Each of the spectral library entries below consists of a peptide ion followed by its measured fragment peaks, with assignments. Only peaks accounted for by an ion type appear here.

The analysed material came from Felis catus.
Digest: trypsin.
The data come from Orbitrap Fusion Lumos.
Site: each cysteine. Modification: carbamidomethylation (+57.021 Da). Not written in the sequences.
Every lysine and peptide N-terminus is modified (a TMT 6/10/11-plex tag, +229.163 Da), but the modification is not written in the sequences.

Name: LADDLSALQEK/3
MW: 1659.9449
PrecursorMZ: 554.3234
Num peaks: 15
230.17 61 cleaved tag
308.19 27 y3-H2O++
376.27 92 y1
505.32 74 y2
529.32 17 b3
616.35 37 y3-NH3
633.38 68 y3
644.34 100 b4
746.46 19 y4
757.43 30 b5
826.45 57 b6-H2O
844.46 39 b6
887.51 12 y6-NH3
897.48 24 b7-H2O
915.50 59 b7
Posterior probability: 99%

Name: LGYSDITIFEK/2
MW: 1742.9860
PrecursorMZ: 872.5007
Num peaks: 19
120.08 10 imm F
136.08 12 imm Y
230.17 100 cleaved tag
315.26 20 a1
343.25 25 b1
376.28 49 y1
400.28 15 b2
505.32 15 y2
535.34 9 a3
563.34 14 b3
652.39 30 y3
765.40 52 b5
765.47 8 y4
863.99 15 precursor-NH3++
866.52 13 y5
867.52 14 y5 iso1
878.48 15 b6
979.53 18 b7
1092.61 9 b8
Posterior probability: 99%

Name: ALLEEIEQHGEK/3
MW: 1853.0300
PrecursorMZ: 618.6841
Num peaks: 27
101.07 7 imm Q
102.05 14 imm E
110.07 44 imm H
230.17 37 cleaved tag
301.21 12 b1
350.20 38 y4++
376.27 52 y1
405.23 13 y5-H2O++
405.72 13 y5-NH3++
414.29 11 b2
505.32 17 y2
527.37 19 b3
562.34 100 y3
612.68 12 precursor-H2O+++
613.01 21 precursor-NH3+++
646.85 8 b9++
656.42 33 b4
699.40 42 y4
757.46 11 a5
785.46 93 b5
810.43 8 y5-NH3
827.45 11 y5
898.54 32 b6
956.50 8 y6
999.59 7 a7
1027.58 37 b7
1155.64 23 b8
Posterior probability: 99%